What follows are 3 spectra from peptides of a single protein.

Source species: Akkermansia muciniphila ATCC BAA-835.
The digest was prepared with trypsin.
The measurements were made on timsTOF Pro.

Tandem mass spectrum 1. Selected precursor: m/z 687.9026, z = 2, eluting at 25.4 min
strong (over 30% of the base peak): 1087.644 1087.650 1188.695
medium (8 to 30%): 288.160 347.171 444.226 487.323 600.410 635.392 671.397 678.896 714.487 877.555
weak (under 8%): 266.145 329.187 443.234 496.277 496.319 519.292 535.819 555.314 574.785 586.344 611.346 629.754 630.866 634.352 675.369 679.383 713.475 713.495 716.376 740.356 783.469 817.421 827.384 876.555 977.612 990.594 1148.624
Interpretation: SVTPNYLLNLLK, almost certain, 99%
What each peak is: 288.160 b3, 487.323 y4, 535.819 y9-NH3++, 586.344 y10-NH3++, 600.410 y5, 635.392 y11-H2O++, 678.896 precursor-H2O++, 679.383 precursor-NH3++, 713.495 y6, 876.555 y7, 990.594 y8, 1087.650 y9, 1188.695 y10

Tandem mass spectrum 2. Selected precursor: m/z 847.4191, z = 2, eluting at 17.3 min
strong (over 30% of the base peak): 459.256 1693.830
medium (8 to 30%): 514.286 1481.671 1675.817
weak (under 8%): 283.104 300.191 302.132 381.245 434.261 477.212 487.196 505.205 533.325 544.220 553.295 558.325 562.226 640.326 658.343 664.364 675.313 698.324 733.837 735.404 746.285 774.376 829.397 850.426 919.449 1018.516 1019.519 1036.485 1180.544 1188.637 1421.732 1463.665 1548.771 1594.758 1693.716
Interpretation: VLSVDGSGEDAMVSLSK, almost certain, 99%
What each peak is: 300.191 b3, 302.132 int. SVD, 381.245 b4-H2O, 434.261 y4, 514.286 b5, 533.325 y5, 553.295 b6-H2O, 640.326 b7-H2O, 658.343 b7, 664.364 y6, 735.404 y7, 850.426 y8, 1036.485 y10, 1180.544 y12, 1463.665 y15-H2O, 1481.671 y15, 1594.758 y16, 1693.830 precursor
Apparently also in the isolation window: SGC[+57.0215]SIGIVDM[+15.9949]VVPSQK (2+), giving 459.256 y4, 505.205 b5, 558.325 y5, 562.226 b6, 675.313 b7, 774.376 b8, 919.449 y8, 1018.516 y9, 1548.771 y14

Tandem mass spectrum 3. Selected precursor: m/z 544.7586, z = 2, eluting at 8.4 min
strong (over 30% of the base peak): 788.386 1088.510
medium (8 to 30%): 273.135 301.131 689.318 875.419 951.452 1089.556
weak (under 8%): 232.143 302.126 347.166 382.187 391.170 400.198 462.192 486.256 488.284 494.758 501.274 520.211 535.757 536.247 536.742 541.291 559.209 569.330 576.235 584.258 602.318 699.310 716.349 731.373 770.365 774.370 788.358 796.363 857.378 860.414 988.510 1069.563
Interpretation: HYVLNDDGR, almost certain, 99%
What each peak is: 232.143 y2, 273.135 a2, 301.131 b2, 347.166 y3, 382.187 b3-H2O, 400.198 b3, 462.192 y4, 535.757 precursor-H2O++, 536.247 precursor-NH3++, 559.209 y5-NH3, 576.235 y5, 689.318 y6, 788.386 y7, 857.378 b7, 951.452 y8, 1088.510 precursor
Apparently also in the isolation window: IVTGDTPGTAR (2+), giving 486.256 b5, 501.274 y5, 774.370 y8, 875.419 y9

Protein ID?
HNH Cas9-type domain-containing protein (Amuc_2010, B2UP49).

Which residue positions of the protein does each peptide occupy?
SVTPNYLLNLLK (420-431), HYVLNDDGR (880-888), VLSVDGSGEDAMVSLSK (931-947).

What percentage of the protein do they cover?
They cover 38 of 1101 residues (3%).